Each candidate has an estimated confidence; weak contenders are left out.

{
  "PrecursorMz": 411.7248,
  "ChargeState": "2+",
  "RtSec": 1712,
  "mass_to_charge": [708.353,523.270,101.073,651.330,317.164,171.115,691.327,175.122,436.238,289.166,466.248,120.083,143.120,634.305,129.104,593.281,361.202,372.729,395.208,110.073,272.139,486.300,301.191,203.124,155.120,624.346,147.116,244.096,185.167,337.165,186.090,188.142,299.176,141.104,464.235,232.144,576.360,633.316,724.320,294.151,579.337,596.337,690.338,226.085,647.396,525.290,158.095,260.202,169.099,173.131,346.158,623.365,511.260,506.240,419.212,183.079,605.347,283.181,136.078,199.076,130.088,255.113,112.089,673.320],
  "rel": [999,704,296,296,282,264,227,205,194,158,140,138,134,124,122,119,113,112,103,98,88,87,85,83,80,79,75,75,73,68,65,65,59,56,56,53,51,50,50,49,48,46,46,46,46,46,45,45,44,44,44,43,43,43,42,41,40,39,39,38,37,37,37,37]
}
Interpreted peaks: 101.073 [imm. Q]; 112.089 [imm. R-NH3]; 120.083 [imm. F]; 143.120 [a2]; 158.095 [y1-NH3]; 171.115 [b2]; 175.122 [y1]; 186.090 [internal GQ]; 272.139 [y2-NH3]; 289.166 [y2]; 299.176 [b3]; 317.164 [y5-H2O 2+]; 419.212 [y3-NH3]; 436.238 [y3]; 506.240 [y4-NH3]; 523.270 [y4]; 633.316 [y5-H2O]; 634.305 [y5-NH3]; 651.330 [y5]; 690.338 [y6-H2O]; 691.327 [y6-NH3]; 708.353 [y6]
Best hit: LGQSFNR with an M+1 precursor 0.90
Modified residues: none
Calculated monoisotopic mass: 820.4192 Da
Share of listed intensity explained: 63%
Bond coverage: 6 of 6
Observed mass: 821.435 Da (M+1 peak)
Stretches of unproven order: none

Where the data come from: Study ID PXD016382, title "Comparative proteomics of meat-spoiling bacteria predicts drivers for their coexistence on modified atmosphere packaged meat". Recorded for this sample: material: bacterial cells; medium: meat simulation medium; time: exponential growth phase. Digestion protease: trypsin. The spectra come from Q Exactive HF-X, and fragmentation was by HCD.